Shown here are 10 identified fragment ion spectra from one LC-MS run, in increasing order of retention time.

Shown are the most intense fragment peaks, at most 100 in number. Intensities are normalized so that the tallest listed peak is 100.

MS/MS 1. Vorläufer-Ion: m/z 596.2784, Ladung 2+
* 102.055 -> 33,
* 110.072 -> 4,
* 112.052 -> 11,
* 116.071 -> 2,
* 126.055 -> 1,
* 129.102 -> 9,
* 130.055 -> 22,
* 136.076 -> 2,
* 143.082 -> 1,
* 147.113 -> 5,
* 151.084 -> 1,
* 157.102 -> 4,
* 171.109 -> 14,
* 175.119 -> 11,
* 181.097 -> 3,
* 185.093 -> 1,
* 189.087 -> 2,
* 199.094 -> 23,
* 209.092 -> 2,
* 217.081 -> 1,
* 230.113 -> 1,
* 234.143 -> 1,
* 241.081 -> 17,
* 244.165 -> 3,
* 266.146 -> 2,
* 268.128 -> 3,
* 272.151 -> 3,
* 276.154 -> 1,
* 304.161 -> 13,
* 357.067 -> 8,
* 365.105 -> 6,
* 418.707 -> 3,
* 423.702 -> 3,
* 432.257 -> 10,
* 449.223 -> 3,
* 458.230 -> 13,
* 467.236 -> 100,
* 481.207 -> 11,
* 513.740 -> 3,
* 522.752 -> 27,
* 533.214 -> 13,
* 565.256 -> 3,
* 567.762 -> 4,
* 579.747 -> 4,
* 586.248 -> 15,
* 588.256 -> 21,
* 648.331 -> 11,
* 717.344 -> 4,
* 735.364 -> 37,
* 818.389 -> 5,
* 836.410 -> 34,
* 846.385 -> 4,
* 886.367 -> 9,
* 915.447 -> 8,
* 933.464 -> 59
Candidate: [+42.0106]-SEPTSTDREK
Posterior probability: 99%
Lower-ranked matches: none close
Formula: C47H78N14O22
Error: +0.6 ppm
Precursor neutral mass: 1190.542 Da
Assignments: 102.055 = a1, 129.102 = y1-H2O, 147.113 = y1, 189.087 = int(TS), 217.081 = int(TD), 241.081 = b2-H2O, 276.154 = y2, 418.707 = y7 2+, 432.257 = y3, 458.230 = y8-H2O 2+, 467.236 = y8 2+, 522.752 = y9-H2O 2+, 648.331 = y5, 735.364 = y6, 836.410 = y7, 915.447 = y8-H2O, 933.464 = y8

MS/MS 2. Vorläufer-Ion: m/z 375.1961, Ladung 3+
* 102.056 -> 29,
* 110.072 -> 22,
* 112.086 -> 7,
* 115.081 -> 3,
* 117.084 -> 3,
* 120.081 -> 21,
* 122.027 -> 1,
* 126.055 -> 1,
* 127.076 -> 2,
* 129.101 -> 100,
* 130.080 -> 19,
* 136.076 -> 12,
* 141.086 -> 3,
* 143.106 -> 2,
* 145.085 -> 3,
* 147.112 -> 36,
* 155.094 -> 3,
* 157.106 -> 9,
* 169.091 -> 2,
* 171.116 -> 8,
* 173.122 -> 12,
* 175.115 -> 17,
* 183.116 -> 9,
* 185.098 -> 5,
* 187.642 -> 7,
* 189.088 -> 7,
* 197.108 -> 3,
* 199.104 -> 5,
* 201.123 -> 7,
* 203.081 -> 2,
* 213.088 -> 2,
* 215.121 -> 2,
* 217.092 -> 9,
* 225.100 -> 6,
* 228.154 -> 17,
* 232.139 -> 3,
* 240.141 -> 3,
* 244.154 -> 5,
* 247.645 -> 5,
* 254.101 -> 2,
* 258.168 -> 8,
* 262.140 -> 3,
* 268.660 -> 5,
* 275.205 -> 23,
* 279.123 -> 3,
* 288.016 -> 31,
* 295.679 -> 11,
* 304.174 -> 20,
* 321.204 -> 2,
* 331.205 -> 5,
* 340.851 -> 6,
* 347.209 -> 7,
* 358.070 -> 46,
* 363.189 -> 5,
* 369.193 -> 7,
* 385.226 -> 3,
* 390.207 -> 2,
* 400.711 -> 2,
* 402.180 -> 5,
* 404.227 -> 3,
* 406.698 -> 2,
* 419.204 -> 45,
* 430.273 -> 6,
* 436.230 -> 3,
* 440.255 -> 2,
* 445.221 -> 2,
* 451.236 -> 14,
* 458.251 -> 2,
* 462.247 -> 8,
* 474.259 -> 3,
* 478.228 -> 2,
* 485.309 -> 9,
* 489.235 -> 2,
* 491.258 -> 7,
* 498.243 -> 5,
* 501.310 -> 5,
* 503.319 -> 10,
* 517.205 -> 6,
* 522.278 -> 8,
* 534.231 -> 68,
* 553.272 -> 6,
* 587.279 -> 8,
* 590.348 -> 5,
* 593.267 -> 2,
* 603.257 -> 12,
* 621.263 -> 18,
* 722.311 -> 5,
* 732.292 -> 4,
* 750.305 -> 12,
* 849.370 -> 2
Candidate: RFDDSEVKK
Posterior probability: 99%
Lower-ranked matches: none close
Formula: C48H78N14O17
Error: -0.4 ppm
Precursor neutral mass: 1122.566 Da
Assignments: 102.056 = imm(E), 112.086 = imm(R-NH3), 120.081 = imm(F), 129.101 = y1-H2O, 147.112 = y1, 187.642 = y3 2+, 275.205 = y2, 295.679 = y5 2+, 304.174 = b2, 369.193 = parent-H2O 3+, 402.180 = b3-NH3, 419.204 = b3, 485.309 = y4-H2O, 489.235 = b8 2+, 503.319 = y4, 517.205 = b4-NH3, 534.231 = b4, 590.348 = y5, 593.267 = a5, 603.257 = b5-H2O, 621.263 = b5, 722.311 = a6, 732.292 = b6-H2O, 750.305 = b6, 849.370 = b7

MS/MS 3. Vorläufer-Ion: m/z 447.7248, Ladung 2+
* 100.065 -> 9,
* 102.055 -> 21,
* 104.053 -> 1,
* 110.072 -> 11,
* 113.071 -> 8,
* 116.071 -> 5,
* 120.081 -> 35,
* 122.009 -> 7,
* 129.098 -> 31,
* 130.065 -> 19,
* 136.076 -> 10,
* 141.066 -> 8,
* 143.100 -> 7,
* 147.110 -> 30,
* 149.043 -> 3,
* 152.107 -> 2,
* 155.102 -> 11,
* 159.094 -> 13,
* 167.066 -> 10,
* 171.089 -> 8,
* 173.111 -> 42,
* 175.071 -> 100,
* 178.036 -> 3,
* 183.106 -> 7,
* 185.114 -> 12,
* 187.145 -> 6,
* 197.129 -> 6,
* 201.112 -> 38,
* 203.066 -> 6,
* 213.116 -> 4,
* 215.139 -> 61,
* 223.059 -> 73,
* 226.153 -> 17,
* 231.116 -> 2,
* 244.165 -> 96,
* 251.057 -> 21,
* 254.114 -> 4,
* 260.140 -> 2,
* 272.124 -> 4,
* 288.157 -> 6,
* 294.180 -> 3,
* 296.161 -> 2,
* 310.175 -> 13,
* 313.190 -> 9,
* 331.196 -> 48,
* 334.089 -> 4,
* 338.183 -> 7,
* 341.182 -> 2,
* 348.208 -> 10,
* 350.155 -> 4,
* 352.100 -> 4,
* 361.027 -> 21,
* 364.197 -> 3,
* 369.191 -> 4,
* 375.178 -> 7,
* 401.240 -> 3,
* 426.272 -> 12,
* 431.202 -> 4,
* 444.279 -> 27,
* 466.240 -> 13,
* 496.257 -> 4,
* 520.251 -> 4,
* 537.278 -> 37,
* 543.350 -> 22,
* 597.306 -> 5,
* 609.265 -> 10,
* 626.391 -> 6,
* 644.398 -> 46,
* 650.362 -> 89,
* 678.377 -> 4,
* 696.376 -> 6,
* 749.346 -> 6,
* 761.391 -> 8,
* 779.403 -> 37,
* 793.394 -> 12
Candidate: TC[+45.9877]TVLSPK
Posterior probability: 99%
Lower-ranked matches: none close
Formula: C37H67N9O12S2
Error: -0.0 ppm
Precursor neutral mass: 893.435 Da
Assignments: 147.110 = y1, 223.059 = a2, 244.165 = y2, 313.190 = y3-H2O, 331.196 = y3, 334.089 = b3-H2O, 352.100 = b3, 401.240 = int(TVLS), 426.272 = y4-H2O, 444.279 = y4, 543.350 = y5, 626.391 = y6-H2O, 644.398 = y6, 793.394 = y7

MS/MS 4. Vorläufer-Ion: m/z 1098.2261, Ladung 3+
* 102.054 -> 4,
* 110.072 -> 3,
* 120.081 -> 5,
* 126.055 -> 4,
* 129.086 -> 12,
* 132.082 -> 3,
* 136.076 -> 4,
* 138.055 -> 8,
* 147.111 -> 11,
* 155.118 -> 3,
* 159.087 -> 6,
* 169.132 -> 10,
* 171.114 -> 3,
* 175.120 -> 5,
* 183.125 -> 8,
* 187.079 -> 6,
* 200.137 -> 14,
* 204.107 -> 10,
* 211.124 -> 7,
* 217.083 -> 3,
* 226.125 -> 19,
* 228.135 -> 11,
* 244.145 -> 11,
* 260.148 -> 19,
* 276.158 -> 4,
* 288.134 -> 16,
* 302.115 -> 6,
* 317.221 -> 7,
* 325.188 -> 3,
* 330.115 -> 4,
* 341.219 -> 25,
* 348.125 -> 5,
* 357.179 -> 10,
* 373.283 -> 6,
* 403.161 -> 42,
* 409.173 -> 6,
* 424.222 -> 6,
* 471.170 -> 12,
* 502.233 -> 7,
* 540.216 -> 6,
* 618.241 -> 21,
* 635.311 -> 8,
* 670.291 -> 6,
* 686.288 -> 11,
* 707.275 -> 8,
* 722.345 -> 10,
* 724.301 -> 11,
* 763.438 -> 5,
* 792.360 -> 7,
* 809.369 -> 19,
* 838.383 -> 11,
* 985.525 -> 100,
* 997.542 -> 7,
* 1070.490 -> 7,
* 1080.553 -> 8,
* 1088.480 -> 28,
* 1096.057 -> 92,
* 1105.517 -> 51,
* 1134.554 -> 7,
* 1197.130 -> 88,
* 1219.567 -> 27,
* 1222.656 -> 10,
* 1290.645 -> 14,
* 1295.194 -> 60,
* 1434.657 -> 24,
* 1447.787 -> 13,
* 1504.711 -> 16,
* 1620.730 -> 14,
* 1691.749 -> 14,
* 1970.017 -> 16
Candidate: QVESMEPVPTPQPPQAEPKPQPVLMESPPK
Posterior probability: 90%
Lower-ranked matches: none close
Formula: C146H234N36O46S2
Error: +1.4 ppm
Precursor neutral mass: 3291.656 Da
Assignments: 102.054 = imm(E), 147.111 = y1, 171.114 = y3 2+, 200.137 = a2, 228.135 = b2, 325.188 = int(QPV), 330.115 = int(ESM-H2O), 341.219 = y3, 348.125 = int(ESM), 357.179 = b3, 424.222 = int(PTPQ), 686.288 = b6-H2O, 985.525 = y18 2+, 997.542 = y9, 1197.130 = y22 2+, 1222.656 = y11, 1295.194 = y24 2+, 1447.787 = y13, 1970.017 = y18

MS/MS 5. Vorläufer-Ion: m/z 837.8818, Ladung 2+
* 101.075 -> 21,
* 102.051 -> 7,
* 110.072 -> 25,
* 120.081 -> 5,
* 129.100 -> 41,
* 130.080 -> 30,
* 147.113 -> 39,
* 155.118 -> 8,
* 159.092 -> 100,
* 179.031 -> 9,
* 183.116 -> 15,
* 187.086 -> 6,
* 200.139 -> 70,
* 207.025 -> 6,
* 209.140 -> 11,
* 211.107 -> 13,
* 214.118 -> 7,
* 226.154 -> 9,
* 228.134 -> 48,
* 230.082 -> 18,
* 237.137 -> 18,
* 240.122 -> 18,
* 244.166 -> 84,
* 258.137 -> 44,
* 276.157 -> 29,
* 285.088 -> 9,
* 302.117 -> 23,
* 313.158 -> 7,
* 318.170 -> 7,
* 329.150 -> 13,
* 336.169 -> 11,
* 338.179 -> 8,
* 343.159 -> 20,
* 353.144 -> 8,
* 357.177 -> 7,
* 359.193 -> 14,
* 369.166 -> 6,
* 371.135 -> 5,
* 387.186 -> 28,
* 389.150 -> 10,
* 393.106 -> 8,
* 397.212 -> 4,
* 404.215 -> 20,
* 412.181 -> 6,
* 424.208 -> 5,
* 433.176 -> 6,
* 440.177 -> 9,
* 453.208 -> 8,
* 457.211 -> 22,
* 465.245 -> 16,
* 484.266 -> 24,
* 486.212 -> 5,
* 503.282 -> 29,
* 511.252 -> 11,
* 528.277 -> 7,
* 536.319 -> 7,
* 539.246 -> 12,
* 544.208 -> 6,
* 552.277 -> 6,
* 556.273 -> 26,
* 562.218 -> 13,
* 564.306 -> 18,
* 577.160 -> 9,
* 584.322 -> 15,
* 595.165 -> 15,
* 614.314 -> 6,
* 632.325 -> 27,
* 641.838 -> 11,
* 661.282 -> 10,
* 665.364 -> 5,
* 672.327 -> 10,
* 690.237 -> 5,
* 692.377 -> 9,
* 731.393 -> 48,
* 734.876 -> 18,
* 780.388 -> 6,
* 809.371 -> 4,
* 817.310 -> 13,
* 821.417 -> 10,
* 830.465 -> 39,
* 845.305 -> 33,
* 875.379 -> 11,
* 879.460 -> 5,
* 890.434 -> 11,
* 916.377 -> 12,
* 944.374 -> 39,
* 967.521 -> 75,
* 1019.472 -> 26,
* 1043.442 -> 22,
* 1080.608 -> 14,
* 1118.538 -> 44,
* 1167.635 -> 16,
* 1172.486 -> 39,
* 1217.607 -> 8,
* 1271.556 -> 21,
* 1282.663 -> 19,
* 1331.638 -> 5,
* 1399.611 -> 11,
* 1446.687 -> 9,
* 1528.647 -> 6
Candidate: GC[+45.9877]WDSIHVVEVQEK
Posterior probability: 99%
Lower-ranked matches: none close
Formula: C72H111N19O23S2
Error: -3.1 ppm
Precursor neutral mass: 1673.749 Da
Assignments: 110.072 = imm(H), 147.113 = y1, 159.092 = imm(W), 179.031 = a2, 207.025 = b2, 209.140 = int(HV-CO), 237.137 = int(HV), 276.157 = y2, 357.177 = int(EVQ), 387.186 = y3-NH3, 393.106 = b3, 404.215 = y3, 453.208 = int(DSIH), 465.245 = int(HVVE), 484.266 = y8 2+, 503.282 = y4, 584.322 = y10 2+, 595.165 = b5, 614.314 = y5-H2O, 632.325 = y5, 641.838 = y11 2+, 690.237 = b6-H2O, 731.393 = y6, 734.876 = y12 2+, 809.371 = y13 2+, 817.310 = a7, 830.465 = y7, 845.305 = b7, 916.377 = a8, 944.374 = b8, 967.521 = y8, 1043.442 = b9, 1080.608 = y9, 1167.635 = y10, 1172.486 = b10, 1271.556 = b11, 1282.663 = y11, 1399.611 = b12, 1528.647 = b13
Apparently also in the isolation window: NLDNVVEDSMVVDPK (2+), giving 228.134 = b2, 244.166 = y2, 343.159 = b3, 359.193 = y3, 556.273 = b5, 890.434 = y8, 1019.472 = y9, 1118.538 = y10, 1217.607 = y11, 1446.687 = y13

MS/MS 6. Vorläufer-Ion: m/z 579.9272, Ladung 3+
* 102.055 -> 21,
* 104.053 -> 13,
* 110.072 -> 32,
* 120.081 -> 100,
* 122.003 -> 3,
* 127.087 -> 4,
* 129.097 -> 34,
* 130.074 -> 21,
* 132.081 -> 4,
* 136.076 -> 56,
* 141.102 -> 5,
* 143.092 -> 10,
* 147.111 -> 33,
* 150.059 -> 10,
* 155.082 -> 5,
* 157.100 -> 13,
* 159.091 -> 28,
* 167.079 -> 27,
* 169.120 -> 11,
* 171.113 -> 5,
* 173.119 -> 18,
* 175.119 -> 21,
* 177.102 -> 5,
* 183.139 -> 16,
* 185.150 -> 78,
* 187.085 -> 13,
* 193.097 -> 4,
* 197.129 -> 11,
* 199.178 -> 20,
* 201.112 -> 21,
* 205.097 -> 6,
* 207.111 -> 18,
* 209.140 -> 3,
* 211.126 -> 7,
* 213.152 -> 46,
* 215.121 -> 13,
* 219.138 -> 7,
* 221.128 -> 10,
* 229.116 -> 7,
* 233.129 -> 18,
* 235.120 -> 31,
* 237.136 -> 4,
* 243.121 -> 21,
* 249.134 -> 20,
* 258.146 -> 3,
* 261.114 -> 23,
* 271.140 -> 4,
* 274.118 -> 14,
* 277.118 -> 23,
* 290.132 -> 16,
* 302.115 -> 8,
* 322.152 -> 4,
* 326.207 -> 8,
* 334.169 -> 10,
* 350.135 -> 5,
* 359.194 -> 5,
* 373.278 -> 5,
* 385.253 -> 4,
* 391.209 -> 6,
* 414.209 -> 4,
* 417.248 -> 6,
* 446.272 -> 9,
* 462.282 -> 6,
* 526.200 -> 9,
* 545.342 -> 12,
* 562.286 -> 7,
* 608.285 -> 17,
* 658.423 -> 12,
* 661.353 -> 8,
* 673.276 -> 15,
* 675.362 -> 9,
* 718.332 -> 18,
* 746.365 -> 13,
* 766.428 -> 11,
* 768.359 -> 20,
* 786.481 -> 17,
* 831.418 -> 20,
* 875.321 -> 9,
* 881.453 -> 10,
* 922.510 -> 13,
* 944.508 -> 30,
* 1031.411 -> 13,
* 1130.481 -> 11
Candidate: EMLPHVGVSDFC[+45.9877]ETK
Posterior probability: 90%
Lower-ranked matches: none close
Formula: C74H116N18O24S3
Error: +1.5 ppm
Precursor neutral mass: 1736.760 Da
Assignments: 102.055 = a1, 104.053 = imm(M), 110.072 = imm(H), 120.081 = imm(F), 147.111 = y1, 350.135 = int(SDF), 359.194 = y3-H2O, 391.209 = int(PHVG), 526.200 = y4, 608.285 = b5, 673.276 = y5, 746.365 = b7-H2O, 875.321 = y7, 1031.411 = y9, 1130.481 = y10

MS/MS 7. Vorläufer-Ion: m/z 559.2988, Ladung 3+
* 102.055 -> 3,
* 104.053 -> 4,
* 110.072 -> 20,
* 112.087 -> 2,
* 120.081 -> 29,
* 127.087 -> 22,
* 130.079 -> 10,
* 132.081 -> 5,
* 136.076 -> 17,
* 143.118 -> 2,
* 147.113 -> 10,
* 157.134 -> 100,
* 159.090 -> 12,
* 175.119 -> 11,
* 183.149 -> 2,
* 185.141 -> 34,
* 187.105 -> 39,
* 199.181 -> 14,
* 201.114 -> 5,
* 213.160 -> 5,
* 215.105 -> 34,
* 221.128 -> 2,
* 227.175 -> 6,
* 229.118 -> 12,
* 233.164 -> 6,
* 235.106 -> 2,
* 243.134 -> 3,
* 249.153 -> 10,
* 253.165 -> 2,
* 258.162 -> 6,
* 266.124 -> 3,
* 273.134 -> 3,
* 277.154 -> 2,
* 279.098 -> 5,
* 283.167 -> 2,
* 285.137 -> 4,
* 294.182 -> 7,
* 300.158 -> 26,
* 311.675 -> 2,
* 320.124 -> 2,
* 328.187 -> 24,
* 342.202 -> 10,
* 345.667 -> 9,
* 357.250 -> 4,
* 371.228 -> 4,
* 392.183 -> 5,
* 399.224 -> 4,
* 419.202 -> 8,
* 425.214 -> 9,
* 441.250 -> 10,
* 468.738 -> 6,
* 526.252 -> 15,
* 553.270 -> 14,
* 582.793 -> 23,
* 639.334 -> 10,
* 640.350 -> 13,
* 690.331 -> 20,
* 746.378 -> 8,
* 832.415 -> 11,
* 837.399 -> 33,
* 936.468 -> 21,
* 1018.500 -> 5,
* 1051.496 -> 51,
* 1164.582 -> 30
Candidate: AIDVIIDVFHQYSR
Posterior probability: 99%
Lower-ranked matches: none close
Formula: C77H118N20O22
Error: +1.0 ppm
Precursor neutral mass: 1674.875 Da
Assignments: 110.072 = imm(H), 112.087 = imm(R-NH3), 120.081 = imm(F), 136.076 = imm(Y), 157.134 = a2, 175.119 = y1, 199.181 = int(II-CO), 213.160 = int(VI), 215.105 = int(DV), 227.175 = int(II), 229.118 = int(ID), 266.124 = int(HQ), 285.137 = int(FH), 300.158 = b3, 328.187 = int(IDV), 342.202 = int(IID), 345.667 = y5 2+, 371.228 = a4, 399.224 = b4, 419.202 = y6 2+, 425.214 = y3, 468.738 = y7 2+, 526.252 = y8 2+, 553.270 = y4, 582.793 = y9 2+, 639.334 = y10 2+, 690.331 = y5, 746.378 = y12 2+, 837.399 = y6, 936.468 = y7, 1051.496 = y8, 1164.582 = y9

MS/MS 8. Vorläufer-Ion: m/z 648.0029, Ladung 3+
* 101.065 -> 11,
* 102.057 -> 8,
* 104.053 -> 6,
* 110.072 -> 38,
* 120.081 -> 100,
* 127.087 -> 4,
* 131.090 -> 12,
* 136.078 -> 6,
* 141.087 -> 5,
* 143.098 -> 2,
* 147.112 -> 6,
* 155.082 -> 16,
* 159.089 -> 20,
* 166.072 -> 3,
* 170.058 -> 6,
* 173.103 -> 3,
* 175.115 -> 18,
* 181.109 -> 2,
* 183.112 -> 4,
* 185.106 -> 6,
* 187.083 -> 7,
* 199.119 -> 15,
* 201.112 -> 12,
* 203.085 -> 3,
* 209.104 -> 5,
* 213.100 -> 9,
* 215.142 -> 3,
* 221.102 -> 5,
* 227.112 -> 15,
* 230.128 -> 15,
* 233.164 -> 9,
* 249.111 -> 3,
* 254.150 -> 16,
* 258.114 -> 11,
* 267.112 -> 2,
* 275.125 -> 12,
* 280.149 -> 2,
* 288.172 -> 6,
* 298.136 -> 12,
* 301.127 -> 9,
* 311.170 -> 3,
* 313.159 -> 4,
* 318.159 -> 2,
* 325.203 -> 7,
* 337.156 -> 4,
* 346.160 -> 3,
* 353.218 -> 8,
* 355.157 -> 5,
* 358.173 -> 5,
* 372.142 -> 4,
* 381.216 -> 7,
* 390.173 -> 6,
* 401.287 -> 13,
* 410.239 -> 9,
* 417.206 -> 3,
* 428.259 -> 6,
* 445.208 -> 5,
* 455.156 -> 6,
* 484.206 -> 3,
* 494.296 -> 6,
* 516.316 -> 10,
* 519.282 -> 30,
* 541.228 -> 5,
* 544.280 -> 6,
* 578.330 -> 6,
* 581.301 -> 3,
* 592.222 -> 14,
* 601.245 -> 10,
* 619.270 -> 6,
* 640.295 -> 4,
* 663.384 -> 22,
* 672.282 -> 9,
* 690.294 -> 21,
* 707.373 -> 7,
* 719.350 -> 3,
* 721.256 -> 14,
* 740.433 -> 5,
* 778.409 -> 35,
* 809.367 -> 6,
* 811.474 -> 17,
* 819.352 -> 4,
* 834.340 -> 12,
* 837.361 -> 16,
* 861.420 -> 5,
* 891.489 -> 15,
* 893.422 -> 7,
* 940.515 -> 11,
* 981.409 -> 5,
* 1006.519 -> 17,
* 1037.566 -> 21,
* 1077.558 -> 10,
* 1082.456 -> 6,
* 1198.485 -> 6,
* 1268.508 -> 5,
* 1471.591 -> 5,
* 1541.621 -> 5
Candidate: SAPGVVGPAEADLDFDILR
Posterior probability: 90%
Lower-ranked matches: none close
Formula: C86H136N22O29
Error: +1.3 ppm
Precursor neutral mass: 1940.987 Da
Assignments: 102.057 = imm(E), 120.081 = imm(F), 254.150 = int(PGV), 353.218 = int(PGVV), 401.287 = y3, 410.239 = int(PGVVG), 484.206 = int(PAEAD), 516.316 = y4, 663.384 = y5, 778.409 = y6, 891.489 = y7, 1006.519 = y8, 1077.558 = y9

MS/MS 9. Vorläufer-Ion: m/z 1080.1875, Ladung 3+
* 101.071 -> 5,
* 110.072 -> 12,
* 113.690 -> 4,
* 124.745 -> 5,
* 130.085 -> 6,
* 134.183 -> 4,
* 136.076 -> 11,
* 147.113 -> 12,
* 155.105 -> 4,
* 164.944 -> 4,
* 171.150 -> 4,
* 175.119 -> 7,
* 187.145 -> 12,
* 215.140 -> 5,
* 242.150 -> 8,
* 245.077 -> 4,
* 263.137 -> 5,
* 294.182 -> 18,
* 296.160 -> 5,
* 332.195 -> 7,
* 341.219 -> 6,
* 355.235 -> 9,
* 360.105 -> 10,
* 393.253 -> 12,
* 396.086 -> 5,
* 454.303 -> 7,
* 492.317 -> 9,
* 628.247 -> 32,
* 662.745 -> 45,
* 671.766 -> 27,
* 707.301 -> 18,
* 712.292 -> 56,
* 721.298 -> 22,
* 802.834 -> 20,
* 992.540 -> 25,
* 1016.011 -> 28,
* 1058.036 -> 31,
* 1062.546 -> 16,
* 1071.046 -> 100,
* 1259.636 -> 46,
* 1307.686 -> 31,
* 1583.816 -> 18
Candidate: LTPPTLEEMGHC[+45.9877]NSVYLSEVGDTQVVVFK
Posterior probability: 90%
Lower-ranked matches: none close
Formula: C142H224N34O46S3
Error: +0.3 ppm
Precursor neutral mass: 3237.541 Da
Assignments: 101.071 = imm(Q), 110.072 = imm(H), 130.085 = y1-NH3, 136.076 = imm(Y), 147.113 = y1, 187.145 = a2, 215.140 = b2, 294.182 = y2, 296.160 = int(TPP), 393.253 = y3, 492.317 = y4, 992.540 = y9, 1307.686 = y12, 1583.816 = y14

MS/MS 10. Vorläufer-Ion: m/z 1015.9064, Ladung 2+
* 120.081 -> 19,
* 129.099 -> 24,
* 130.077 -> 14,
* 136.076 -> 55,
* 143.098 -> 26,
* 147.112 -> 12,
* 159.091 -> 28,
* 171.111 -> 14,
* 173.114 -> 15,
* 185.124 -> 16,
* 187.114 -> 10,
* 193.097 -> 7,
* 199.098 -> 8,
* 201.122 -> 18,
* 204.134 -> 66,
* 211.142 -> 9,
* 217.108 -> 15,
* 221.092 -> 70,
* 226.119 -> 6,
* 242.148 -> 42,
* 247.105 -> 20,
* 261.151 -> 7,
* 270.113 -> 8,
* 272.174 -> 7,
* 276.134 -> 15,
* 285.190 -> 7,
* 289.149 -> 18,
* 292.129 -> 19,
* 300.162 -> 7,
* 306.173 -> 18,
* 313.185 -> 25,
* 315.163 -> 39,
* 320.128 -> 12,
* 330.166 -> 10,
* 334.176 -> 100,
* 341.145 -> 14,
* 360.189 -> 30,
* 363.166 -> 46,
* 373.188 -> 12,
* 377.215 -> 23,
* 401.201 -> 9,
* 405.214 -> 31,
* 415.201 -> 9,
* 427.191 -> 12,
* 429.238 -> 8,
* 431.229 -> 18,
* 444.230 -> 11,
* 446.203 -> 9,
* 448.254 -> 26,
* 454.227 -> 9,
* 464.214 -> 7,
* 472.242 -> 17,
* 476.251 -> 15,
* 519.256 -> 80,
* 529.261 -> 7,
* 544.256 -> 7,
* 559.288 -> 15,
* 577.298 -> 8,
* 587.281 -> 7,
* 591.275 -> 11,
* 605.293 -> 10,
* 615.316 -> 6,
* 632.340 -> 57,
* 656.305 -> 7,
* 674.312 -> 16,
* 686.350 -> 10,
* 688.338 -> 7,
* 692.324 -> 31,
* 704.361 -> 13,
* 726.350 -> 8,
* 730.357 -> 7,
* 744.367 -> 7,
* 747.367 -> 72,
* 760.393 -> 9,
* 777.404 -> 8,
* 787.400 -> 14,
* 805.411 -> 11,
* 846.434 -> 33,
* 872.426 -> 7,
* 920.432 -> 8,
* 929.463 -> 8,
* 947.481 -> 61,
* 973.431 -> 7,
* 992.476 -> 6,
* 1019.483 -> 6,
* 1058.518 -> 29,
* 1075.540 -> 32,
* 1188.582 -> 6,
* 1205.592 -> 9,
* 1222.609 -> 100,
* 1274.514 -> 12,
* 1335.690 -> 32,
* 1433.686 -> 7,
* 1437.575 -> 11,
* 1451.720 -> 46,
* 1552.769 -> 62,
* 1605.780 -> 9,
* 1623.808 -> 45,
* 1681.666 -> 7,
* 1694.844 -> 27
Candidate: SLC[+45.9877]PFYGEDFYC[+45.9877]EIPR
Posterior probability: 90%
Lower-ranked matches: none close
Formula: C91H127N19O26S4
Error: -4.9 ppm
Precursor neutral mass: 2029.798 Da
Assignments: 120.081 = imm(F), 136.076 = imm(Y), 201.122 = b2, 272.174 = y2, 973.431 = y7, 1274.514 = y10, 1437.575 = y11

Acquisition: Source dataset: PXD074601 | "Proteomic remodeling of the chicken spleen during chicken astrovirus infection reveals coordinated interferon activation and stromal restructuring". The sample is from Gallus gallus. Digest: trypsin. Instrument: Q Exactive.